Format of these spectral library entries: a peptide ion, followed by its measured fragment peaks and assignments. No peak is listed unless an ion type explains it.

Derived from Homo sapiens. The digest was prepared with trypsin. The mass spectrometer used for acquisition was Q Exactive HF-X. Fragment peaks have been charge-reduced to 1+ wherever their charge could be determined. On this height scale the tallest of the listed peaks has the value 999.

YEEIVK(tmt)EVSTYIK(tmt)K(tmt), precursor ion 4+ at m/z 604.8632
102.0552 78 imm E
136.0761 999 imm Y
215.1397 87 int. EI-CO
230.1710 620 cleaved tag
241.0827 35 int. EE-H2O
243.1346 40 int. EI
259.0935 105 int. EE
265.1193 653 a2
293.1142 540 b2
372.1774 30 int. EEI
376.2768 165 y1
422.1570 279 b3
457.3349 82 int. VK(tmt)
487.3092 102 int. K(tmt)E
570.4187 55 int. IVK(tmt)
586.3784 147 int. VK(tmt)E
699.4623 119 int. EIVK(tmt)
733.5363 116 y2
846.6205 123 y3
1009.6838 143 y4
1110.7327 153 y5
1197.7648 887 y6
1296.8330 217 y7
1407.8656 31 y8-H2O
1425.8768 190 y8
1783.1355 358 y9
1882.2041 353 y10
1995.2880 133 y11
2106.3210 48 y12-H2O
2124.3311 219 y12
2253.3772 85 y13
Confidence: 0.99

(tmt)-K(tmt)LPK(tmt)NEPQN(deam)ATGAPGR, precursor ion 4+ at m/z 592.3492
112.0872 47 imm R-NH3
155.0819 50 int. PG
158.0928 48 y1-NH3
175.1194 180 y1
226.1193 51 int. PQ
230.1709 454 cleaved tag
312.1676 278 y3-NH3
329.1942 181 y3
341.1464 61 int. NEP
400.2315 63 y4
457.2531 260 y5
558.3009 230 y6
559.4349 135 a1
587.4299 222 b1
629.3384 316 y7
672.5189 178 a2
700.5138 184 b2
744.3655 185 y8
855.4006 38 y9-NH3
872.4247 39 y9
969.4769 208 y10
1154.8260 53 b4
1240.8732 61 a5
1268.8685 229 b5
1369.9167 521 a6
1397.9120 687 b6
1494.9666 171 b7
1595.0292 180 a8
1623.0234 160 b8
1666.8756 96 y14
1721.0323 111 b9-NH3
1738.0518 999 b9
1809.0891 107 b10
1892.1274 54 b11-H2O
1950.1401 36 b12-NH3
1967.1556 52 b12
Confidence: 0.99

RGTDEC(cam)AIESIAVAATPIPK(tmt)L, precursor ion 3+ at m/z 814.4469
102.0551 40 imm E
143.1183 29 int. AV-CO
171.1132 59 int. AV
173.0926 26 int. AT
173.1289 33 int. SI-CO
183.1497 105 int. PI-CO
185.1290 18 int. AI
199.0719 45 int. TD-H2O
201.1239 30 int. SI
211.1447 39 int. PI
217.0824 19 int. TD
230.1709 201 cleaved tag
242.1505 28 int. AVA
243.1346 28 int. IE
244.1300 20 int. AAT
272.1612 19 int. SIA
430.2057 68 b4
455.3190 76 int. PK(tmt)
489.3611 44 y2
586.4144 999 y3
665.4565 18 int. PIPK(tmt)
699.4985 48 y4
719.2798 50 b6
762.3221 25 a7
790.3170 338 b7
796.5521 264 y5
875.4064 57 a8
897.6002 52 y6
903.4011 253 b8
968.6379 28 y7
1004.4493 19 a9
1032.4442 186 b9
1091.4814 23 a10
1101.4656 407 b10-H2O
1119.4768 249 b10
1204.5656 43 a11
1214.5496 65 b11-H2O
1232.5610 49 b11
1275.6018 49 a12
1303.5969 140 b12
1374.6716 26 a13
1402.6670 18 b13
Confidence: 0.99

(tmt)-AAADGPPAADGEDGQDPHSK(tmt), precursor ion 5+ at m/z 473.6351
101.0711 39 imm Q
102.0552 152 imm E
110.0715 265 imm H
141.1026 121 int. PA-CO
159.0769 129 int. AD-CO
169.0976 145 int. PA
173.0563 55 int. DG
187.0719 156 int. AD
207.1246 86 int. PH-CO
230.1709 424 cleaved tag
235.1196 272 int. PH
240.1350 41 int. PAA
273.2133 43 a1
301.1152 47 int. DGQ
301.2084 119 b1
344.2503 53 a2
355.1620 67 int. PAAD
372.2454 267 b2
376.2768 206 y1
443.2827 276 b3
445.2986 55 y2-H2O
463.3090 588 y2
558.3101 366 b4
582.3577 150 y3-H2O
597.3214 143 b5-H2O
600.3683 591 y3
615.3318 999 b5
679.4107 173 y4-H2O
694.3741 120 b6-H2O
697.4214 890 y4
712.3844 208 b6
791.4275 43 b7-H2O
809.4379 45 b7
923.4799 53 y6-NH3
997.5291 157 y7
1094.5408 39 y8-H2O
1112.5563 109 y8
Confidence: 0.99

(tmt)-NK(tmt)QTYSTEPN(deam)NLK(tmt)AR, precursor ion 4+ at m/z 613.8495
101.0712 35 imm Q
102.0551 41 imm E
175.1195 171 y1
230.1709 345 cleaved tag
344.2141 43 b1
415.2696 68 b3²⁺
673.4779 44 a2
701.4731 39 b2
716.4977 34 y4
801.5367 45 a3
813.5166 383 y5-NH3
830.5428 999 y5
902.5846 56 a4
930.5798 125 b4
945.5707 117 y6
1025.6011 74 y7-NH3
1042.6238 393 y7
1065.6475 73 a5
1093.6443 111 b5
1180.6759 149 b6
1253.7283 66 a7
1263.7124 80 b7-H2O
1281.7233 114 b7
1382.7729 128 a8
1392.7542 76 b8-H2O
1410.7672 248 b8
1622.8479 152 b10
2452.3828 349 prec
Confidence: 0.99